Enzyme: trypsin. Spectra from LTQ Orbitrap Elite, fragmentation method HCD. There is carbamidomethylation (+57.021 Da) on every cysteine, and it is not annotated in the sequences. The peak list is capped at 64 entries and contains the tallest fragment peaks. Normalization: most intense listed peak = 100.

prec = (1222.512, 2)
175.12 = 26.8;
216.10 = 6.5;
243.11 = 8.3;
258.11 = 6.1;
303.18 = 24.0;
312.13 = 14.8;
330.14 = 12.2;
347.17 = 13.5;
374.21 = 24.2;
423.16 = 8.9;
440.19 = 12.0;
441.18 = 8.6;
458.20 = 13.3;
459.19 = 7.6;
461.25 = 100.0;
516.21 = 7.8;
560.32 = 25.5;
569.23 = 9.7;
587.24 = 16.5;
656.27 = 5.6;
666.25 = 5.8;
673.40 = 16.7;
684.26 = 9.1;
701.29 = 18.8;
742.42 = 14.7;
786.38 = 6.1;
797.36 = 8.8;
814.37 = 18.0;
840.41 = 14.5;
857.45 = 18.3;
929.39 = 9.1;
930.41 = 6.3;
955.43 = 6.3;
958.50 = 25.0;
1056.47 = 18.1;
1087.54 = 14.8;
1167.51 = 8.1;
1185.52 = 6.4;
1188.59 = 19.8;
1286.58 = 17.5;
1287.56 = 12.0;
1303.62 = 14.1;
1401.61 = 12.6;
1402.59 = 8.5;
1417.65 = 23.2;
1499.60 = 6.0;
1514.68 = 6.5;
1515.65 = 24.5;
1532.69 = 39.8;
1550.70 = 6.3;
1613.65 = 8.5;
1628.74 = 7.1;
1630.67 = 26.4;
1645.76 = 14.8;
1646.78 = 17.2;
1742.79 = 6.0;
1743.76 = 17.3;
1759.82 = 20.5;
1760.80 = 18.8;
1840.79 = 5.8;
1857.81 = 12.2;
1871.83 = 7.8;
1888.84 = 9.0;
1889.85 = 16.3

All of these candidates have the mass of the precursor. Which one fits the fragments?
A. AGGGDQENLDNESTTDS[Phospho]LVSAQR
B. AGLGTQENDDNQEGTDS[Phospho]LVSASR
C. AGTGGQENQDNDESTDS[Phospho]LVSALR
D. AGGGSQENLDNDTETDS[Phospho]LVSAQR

Answer: D

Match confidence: 99%
Peak assignments: {"175.12": "y(1)", "303.18": "y(2)", "374.21": "y(3)", "461.25": "y(4)", "560.32": "y(5)", "673.40": "y(6)", "840.41": "y(7)", "955.43": "y(8)", "1056.47": "y(9)", "1185.52": "y(10)", "1286.58": "y(11)", "1401.61": "y(12)", "1515.65": "y(13)", "1630.67": "y(14)", "1743.76": "y(15)", "1857.81": "y(16)", "243.11": "b(4)", "330.14": "b(5)", "458.20": "b(6)", "587.24": "b(7)", "701.29": "b(8)", "814.37": "b(9)", "929.39": "b(10)", "742.42": "y(7)-H3PO4", "857.45": "y(8)-H3PO4", "958.50": "y(9)-H3PO4", "1087.54": "y(10)-H3PO4", "1167.51": "y(10)-H2O", "1188.59": "y(11)-H3PO4", "1303.62": "y(12)-H3PO4", "1417.65": "y(13)-H3PO4", "1532.69": "y(14)-H3PO4", "1613.65": "y(14)-NH3", "1645.76": "y(15)-H3PO4", "1759.82": "y(16)-H3PO4", "1840.79": "y(16)-NH3", "1888.84": "y(17)-H3PO4", "312.13": "b(5)-H2O", "440.19": "b(6)-H2O", "441.18": "b(6)-NH3", "569.23": "b(7)-H2O", "684.26": "b(8)-NH3", "216.10": "SQ internal", "258.11": "QE internal", "1889.85": "y(17)-H3PO4 isotope"}